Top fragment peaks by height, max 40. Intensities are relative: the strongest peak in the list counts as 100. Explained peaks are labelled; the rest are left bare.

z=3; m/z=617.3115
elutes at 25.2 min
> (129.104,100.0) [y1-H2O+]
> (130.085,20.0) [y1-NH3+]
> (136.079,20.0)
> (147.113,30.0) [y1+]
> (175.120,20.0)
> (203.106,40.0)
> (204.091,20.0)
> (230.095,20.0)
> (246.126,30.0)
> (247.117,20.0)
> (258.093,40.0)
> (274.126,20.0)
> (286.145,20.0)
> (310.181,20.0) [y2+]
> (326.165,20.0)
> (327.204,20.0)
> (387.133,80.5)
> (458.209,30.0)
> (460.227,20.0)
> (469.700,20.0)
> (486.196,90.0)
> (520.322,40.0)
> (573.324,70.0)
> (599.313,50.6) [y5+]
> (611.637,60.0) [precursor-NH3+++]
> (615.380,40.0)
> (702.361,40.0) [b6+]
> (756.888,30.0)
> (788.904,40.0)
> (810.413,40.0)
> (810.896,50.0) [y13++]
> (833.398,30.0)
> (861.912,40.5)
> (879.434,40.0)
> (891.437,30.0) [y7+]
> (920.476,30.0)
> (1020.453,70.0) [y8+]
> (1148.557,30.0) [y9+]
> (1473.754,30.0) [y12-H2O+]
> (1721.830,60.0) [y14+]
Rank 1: KTEEITKEEYAAFYK (prob. 99%)
Modified residues: none | Chemical formula: C85H128N18O28 | Calculated mass: 1848.9145 Da | Precursor error: -1.0 ppm | Share of listed intensity explained: 39% | Bonds covered: 8 of 14 | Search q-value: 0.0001 | Residues the ladder does not order: E3-T6, E9-Y10, A11-F13

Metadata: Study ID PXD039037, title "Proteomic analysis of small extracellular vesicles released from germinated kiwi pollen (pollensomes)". Sample species: Actinidia chinensis. EVs pelleted by ultracentrifugation (100000 g) from germination medium, lysed in RIPA, S-trap trypsin digestion, RP-HPLC (C18 microflow) on TripleTOF 6600+, data-dependent acquisition (Top 30). Experimental condition: material: extracellular vesicles from pollen; treatment: germinated pollen; medium: germination medium (10% sucrose, boric acid, calcium nitrate). Protease for the digest: trypsin. Acquired on TripleTOF 6600.